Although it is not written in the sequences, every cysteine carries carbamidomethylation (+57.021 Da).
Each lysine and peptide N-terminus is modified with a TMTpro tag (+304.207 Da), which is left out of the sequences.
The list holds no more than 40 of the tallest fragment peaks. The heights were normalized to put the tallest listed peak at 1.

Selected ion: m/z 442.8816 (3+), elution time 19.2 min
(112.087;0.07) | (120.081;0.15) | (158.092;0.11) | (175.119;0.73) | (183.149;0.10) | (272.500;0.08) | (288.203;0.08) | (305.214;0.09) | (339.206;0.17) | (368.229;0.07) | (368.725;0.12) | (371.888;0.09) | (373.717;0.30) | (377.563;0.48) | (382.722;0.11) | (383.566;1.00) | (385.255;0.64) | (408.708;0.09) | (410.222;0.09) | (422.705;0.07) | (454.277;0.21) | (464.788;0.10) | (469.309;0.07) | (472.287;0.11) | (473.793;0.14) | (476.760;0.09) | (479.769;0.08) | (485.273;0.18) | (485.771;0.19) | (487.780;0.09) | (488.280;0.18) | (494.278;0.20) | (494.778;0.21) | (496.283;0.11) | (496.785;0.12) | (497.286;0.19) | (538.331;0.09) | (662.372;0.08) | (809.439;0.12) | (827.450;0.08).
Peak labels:
175.12	y1
288.20	y2
385.26	y3
158.09	y1-NH3
368.23	y3-NH3
454.28	y4-H3PO4
339.21	b3-H3PO4^2
422.71	b4-H3PO4^2
410.22	precursor-H3PO4^3
112.09	imm(R-NH3)
120.08	imm(F)
305.21	intact tag
Suggested sequence: FS[Phospho]RS[Phospho]PIR
Confidence: 0.99
PTMs: phosphorylation on S2 and phosphorylation on S4
Molecular formula: C46[13C]7H90N14[15N]2O19P2
Share of listed intensity explained: 34%
Bonds covered: 3 of 6
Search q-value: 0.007
Protein match: Protein SON (SON, P18583)
Order taken from the database: F1-S4

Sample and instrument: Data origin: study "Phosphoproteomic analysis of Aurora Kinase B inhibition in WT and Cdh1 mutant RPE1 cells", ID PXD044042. organism=Homo sapiens. Protein cleavage by trypsin. Acquisition details: instrument Orbitrap Eclipse, fragmentation HCD.